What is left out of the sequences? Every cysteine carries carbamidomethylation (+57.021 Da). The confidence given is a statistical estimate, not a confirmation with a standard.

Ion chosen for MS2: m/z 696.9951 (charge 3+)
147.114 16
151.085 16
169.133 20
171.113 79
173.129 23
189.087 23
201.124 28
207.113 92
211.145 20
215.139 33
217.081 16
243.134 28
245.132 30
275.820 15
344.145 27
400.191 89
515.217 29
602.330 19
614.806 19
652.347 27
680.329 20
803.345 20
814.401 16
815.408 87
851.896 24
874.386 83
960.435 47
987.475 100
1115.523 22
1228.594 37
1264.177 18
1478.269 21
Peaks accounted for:
400.191	y4
515.217	y5
803.345	y7
874.386	y8
987.475	y9
1115.523	y10
1228.594	y11
614.806	y11^2
680.329	y12^2
851.896	y15^2
171.113	b2
173.129	int(LS-CO)
189.087	int(SE-CO)
201.124	int(LS)
217.081	int(SE)
245.132	int(LM)
344.145	int(DDL)
Suggested sequence: GLSEDDLMIQLACKDAN(-nh3)GR (more likely than not)
Precursor neutral mass: 2087.963 Da

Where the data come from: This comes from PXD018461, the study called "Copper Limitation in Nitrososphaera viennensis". Species sampled: Nitrososphaera viennensis EN76. Conditions of this sample: strain: EN76; material: cells; treatment: copper limitation (TETA chelator); time: 13 days; extract: TRIzol protein extract. Protease: trypsin. Analysis was carried out on Q Exactive Plus. Fragment m/z values are singly charged equivalents where a charge could be assigned, and as recorded otherwise.